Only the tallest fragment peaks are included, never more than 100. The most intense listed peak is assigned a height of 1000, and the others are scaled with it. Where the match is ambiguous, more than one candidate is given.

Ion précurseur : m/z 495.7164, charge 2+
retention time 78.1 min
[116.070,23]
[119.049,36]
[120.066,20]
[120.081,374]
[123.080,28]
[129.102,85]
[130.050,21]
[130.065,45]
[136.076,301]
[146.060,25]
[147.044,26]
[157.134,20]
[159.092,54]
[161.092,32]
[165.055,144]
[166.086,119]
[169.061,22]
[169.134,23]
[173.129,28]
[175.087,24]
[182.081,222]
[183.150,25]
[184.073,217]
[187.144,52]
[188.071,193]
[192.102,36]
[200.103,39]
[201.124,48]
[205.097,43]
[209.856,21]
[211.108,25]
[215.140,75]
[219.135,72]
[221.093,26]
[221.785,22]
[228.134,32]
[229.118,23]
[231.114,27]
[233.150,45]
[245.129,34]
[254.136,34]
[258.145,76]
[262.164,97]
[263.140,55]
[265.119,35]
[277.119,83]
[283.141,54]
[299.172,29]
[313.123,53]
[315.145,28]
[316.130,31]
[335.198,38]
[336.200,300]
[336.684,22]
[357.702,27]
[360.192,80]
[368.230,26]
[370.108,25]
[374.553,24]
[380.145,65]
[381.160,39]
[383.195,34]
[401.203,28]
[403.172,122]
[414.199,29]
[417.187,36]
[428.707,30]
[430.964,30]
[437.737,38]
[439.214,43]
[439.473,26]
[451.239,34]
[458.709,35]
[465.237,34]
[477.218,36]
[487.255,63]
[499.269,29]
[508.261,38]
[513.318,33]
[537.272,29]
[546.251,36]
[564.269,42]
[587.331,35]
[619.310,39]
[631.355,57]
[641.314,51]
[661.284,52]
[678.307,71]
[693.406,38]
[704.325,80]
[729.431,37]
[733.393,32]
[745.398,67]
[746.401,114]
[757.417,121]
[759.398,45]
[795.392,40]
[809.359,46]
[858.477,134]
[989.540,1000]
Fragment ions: {"182.081": "y1", "313.123": "y2", "265.119": "b2", "380.145": "b3", "564.269": "b5", "678.307": "b6", "809.359": "b7", "546.251": "b5-H2O", "661.284": "b6-NH3", "136.076": "immonium Y"}
Likeliest peptide: YTDLANMY
Conf.: probable, 90%
Modified residues: none; Monoisotopic mass: 989.4164 Da; Precursor error: +1.8 ppm; Explained intensity: 14%; Backbone bonds with an ion: 5 of 7; Organism: Homo sapiens; Residues whose order the peaks leave open: Y1-T2, L4-A5

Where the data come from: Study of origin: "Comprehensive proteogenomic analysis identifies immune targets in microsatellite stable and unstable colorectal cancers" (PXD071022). The sample was sourced from Homo sapiens. Sample conditions: material: primary tumor tissue (colon); clinical group: colorectal adenocarcinoma; extract: HLA class I peptides (W6/32 immunoprecipitation). No protease was used to prepare these peptides. Recorded on Orbitrap Ascend.